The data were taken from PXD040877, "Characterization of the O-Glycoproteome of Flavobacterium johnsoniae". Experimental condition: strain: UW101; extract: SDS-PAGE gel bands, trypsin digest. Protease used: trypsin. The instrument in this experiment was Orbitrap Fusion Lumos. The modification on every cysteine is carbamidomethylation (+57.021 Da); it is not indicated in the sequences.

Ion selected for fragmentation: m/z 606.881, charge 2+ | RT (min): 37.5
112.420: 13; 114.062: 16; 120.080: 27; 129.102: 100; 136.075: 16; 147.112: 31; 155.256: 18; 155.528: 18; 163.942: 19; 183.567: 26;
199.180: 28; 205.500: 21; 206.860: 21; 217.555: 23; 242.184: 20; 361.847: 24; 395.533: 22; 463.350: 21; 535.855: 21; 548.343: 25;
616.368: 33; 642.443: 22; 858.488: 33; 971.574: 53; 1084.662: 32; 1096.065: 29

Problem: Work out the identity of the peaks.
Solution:
129.102,y(1)-H2O
147.112,y(1)
242.184,b(2)
616.368,y(6)
858.488,y(8)
971.574,y(9)
1084.662,y(10)

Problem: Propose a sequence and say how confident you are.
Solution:
* KLIELLGGEIK (very strong)

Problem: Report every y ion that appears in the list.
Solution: y1, y6, y8, y9 and y10.

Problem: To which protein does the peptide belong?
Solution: histidine kinase (Fjoh_0229, A5FNE5), residues 557 to 567.

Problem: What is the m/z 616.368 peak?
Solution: The m/z 616.368 peak is y(6), meaning the last 6 residues (LGGEIK), charge 1+.

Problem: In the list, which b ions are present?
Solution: b2.